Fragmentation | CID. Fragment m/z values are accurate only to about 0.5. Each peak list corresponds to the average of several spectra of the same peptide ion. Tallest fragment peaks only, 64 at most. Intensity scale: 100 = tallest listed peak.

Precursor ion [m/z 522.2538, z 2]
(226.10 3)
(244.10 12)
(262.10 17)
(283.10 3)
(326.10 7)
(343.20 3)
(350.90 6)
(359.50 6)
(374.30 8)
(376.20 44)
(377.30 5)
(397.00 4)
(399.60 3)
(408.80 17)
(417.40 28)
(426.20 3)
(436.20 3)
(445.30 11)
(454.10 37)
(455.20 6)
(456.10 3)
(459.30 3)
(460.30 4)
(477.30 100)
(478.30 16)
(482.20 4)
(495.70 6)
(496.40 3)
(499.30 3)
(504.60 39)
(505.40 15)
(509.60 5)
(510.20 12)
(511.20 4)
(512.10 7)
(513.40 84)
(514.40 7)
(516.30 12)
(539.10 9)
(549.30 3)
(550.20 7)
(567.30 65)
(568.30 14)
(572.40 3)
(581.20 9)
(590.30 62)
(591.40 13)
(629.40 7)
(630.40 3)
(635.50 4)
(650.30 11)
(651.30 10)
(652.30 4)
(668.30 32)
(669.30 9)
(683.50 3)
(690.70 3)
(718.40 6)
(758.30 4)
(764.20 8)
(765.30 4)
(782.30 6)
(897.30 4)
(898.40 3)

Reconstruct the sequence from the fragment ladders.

At charge 2+, a precursor m/z of 522.2538 gives a neutral mass of 1042.493 Da.

Take water plus a proton (19.018) as the start and read the y series from the C-terminus:
y2 262.10: +243.08 = maybe D + K/Q, or E + N, or G + W, or R + S; order not shown
y3 376.20: +114.10 = N
y4 477.30: +101.10 = T
y5 590.30: +113.00 = L/I
y6 718.40: +128.10 = K/Q
Whole peptide (MH+) minus the last y ion: 325.10 = unidentified residues

Reading from the N-terminal end, the b series starts at a proton (1.007):
b 326.10: +325.09 = unidentified residues
b 454.10: +128.00 = K/Q
b 567.30: +113.20 = L/I
b 668.30: +101.00 = T
b 782.30: +114.00 = N
b 897.30: +115.00 = D
Interval from the last b ion to the full peptide (MH+ less H2O): 128.19 = K/Q

So far the sequence reads [gap 325.09](K/Q)LTND(K/Q), with masses in place of the unread parts. Mass does not tell L from I, so L stands for either.

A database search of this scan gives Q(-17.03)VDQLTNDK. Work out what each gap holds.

Q(-17.03)VD accounts for the 325.09 gap (calc. 325.127).
The whole peptide comes to 1042.493 Da, against 1042.493 measured.

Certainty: very high
Peak labels: 262.10 -> y2 | 376.20 -> y3 | 477.30 -> y4 | 590.30 -> y5 | 718.40 -> y6 | 417.40 -> y7++ | 326.10 -> b3 | 454.10 -> b4 | 567.30 -> b5 | 668.30 -> b6 | 782.30 -> b7 | 897.30 -> b8 | 244.10 -> y2-H2O | 459.30 -> y4-H2O | 436.20 -> b4-H2O | 549.30 -> b5-H2O | 550.20 -> b5-NH3 | 650.30 -> b6-H2O | 426.20 -> a4 | 513.40 -> precursor-H2O++ | 377.30 -> y3 iso1 | 455.20 -> b4 iso1 | 478.30 -> y4 iso1 | 568.30 -> b5 iso1 | 591.40 -> y5 iso1 | 669.30 -> b6 iso1 | 898.40 -> b8 iso1